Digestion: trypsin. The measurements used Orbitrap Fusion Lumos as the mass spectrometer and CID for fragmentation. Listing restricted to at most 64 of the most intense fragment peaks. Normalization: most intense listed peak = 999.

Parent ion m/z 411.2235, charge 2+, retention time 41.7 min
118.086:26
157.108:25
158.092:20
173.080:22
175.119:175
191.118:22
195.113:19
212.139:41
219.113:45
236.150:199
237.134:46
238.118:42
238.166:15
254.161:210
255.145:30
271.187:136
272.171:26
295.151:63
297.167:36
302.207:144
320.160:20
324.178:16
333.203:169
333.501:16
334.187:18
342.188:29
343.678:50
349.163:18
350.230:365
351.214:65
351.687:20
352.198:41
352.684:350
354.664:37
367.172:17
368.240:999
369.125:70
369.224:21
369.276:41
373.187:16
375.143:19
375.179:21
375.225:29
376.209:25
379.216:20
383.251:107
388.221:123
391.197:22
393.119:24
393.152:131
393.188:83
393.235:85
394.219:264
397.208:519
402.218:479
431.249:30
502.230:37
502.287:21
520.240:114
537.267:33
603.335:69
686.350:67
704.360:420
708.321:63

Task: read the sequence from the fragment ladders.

The precursor's neutral mass is 820.432 Da, given m/z 411.2235 and charge 2+.

y ladder, starting at 19.018 for water plus a proton, read from the C-terminus:
y1 118.086: +99.068 = V
y ion 302.207: +184.121 = maybe A + L/I; order not shown
y ion 431.249: +129.042 = E
y ion 502.287: +71.038 = A
y ion 603.335: +101.048 = T
Last y -> MH+ (whole peptide): 218.10 = maybe A + F; order not shown

Starting from a proton (1.007), the b series reads from the N-terminus:
b2 219.113: +218.106 = maybe A + F; order not shown
b3 320.160: +101.047 = T
b4 391.197: +71.037 = A
b5 520.240: +129.043 = E
b ion 704.360: +184.120 = maybe A + L/I; order not shown
What remains between the final b ion and the whole peptide (MH+, less water)? 99.07 = V

These steps get as far as {218.106}TAE{184.120}V, leaving the gaps open.

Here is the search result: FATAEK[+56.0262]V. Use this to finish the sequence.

218.106 = FA (calculated 218.106)
184.120 = K[+56.0262] (calculated 184.121)
Whole peptide: calculated 820.433 Da, measured 820.432.

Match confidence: 90%
Assigned peaks: 402.22 = precursor-18^2, 704.36 = b6, 352.68 = b6^2, 302.21 = y2, 520.24 = b5, 603.34 = y5, 686.35 = b6-18, 343.68 = b6-18^2, 219.11 = b2, 502.23 = b5-18, 431.25 = y3, 118.09 = y1, 391.20 = b4, 191.12 = a2, 502.29 = y4, 320.16 = b3, 373.19 = b4-18